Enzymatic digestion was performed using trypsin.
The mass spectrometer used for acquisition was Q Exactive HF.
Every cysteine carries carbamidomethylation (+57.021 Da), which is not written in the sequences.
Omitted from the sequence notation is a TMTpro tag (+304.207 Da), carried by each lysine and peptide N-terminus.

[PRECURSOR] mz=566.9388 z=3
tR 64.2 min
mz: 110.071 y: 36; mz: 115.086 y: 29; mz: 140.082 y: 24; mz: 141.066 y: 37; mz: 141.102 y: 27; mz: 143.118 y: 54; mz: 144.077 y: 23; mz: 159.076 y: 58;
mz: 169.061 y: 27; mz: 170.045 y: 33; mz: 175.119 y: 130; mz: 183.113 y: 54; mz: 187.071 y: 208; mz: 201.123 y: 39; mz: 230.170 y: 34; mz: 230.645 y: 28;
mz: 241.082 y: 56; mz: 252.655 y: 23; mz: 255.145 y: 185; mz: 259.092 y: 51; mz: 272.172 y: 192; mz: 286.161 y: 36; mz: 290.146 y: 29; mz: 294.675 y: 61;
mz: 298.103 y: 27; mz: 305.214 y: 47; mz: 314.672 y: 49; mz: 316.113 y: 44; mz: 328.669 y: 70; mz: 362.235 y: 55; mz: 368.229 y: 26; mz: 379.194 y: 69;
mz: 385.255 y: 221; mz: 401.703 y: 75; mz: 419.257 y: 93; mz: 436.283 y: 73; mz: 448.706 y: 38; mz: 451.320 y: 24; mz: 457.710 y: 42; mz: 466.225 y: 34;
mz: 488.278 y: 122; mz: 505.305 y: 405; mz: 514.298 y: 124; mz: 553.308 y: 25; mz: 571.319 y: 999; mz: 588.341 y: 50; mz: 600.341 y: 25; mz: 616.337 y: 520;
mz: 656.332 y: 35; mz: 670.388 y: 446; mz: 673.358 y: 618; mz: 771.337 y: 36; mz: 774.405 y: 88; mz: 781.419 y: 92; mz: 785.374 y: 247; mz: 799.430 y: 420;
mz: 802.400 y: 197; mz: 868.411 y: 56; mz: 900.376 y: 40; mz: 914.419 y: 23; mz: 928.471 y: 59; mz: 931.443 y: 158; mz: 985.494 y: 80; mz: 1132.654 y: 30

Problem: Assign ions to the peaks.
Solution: 175.119 y1 +R, 272.172 y2 +P, 385.255 y3 +L, 514.298 y4 +E, 571.319 y5 +G, 286.161 y5^2+, 670.388 y6 +V, 799.430 y7 +E, 928.471 y8 +E, 985.494 y9 +G, 362.235 b1 +G, 419.257 b2 +G, 771.337 b5 +S(ph)QG, 900.376 b6 +E, 255.145 y2-NH3, 368.229 y3-NH3, 553.308 y5-H2O, 781.419 y7-H2O, 488.278 b3-H3PO4, 616.337 b4-H3PO4, 673.358 b5-H3PO4, 802.400 b6-H3PO4, 931.443 b7-H3PO4, 159.076 internal GE-CO, 169.061 internal GE-H2O, 187.071 internal GE, 241.082 internal EE-H2O, 259.092 internal EE, 298.103 internal GEE-H2O, 316.113 internal GEE, 305.214 whole tag

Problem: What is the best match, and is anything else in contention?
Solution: GGS(ph)QGEEVGELPR
Reliability: 0.99

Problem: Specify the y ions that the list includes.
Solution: y1, y2, y3, y4, y5, y6, y7, y8 and y9.

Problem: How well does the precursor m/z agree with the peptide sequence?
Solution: m/z calculated: 566.9388. Resulting error: 0.0 ppm.